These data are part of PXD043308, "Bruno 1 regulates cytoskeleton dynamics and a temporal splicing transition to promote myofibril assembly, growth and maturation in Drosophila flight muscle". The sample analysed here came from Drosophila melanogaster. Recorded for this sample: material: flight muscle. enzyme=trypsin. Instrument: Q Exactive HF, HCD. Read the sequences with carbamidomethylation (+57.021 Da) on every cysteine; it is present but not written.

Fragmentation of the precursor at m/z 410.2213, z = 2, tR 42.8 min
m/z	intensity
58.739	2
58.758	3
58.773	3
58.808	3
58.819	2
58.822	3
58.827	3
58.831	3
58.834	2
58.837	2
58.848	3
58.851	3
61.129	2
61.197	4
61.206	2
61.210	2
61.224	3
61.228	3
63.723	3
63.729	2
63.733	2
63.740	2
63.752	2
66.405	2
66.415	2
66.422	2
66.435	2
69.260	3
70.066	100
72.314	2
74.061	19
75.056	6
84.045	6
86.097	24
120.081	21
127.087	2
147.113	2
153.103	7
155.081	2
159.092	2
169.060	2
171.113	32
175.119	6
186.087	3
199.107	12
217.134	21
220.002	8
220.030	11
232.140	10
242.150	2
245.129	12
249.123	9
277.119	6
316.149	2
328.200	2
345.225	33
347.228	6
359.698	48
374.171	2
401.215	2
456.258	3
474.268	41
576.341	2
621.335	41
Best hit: TPFELGR
Conf.: 0.99
Modifications: none
Cleavages seen: 6 of 6
Source protein: Stretchin-Mlck, isoform R (Strn-Mlck, A1ZA73)
Protein positions: 89-95
Organism: Drosophila melanogaster
Precursor neutral mass: 818.428 Da
Order not fixed by the main ion series: none
Matched peaks:
ion	m/z
y(1)+	175.119
y(2)+	232.140
y(3)+	345.225
y(4)+	474.268
y(5)+	621.335
y(6)++	359.698
b(2)+	199.107
y(3)-NH3+	328.200
y(4)-H2O+	456.258
a(1)+	74.061
a(2)+	171.113
parent-H2O++	401.215
int PF-CO	217.134
int PF	245.129
int FE-CO	249.123
int FE	277.119
int PFE	374.171
P immonium	70.066
E-H2O immonium	84.045
L/I immonium	86.097
F immonium	120.081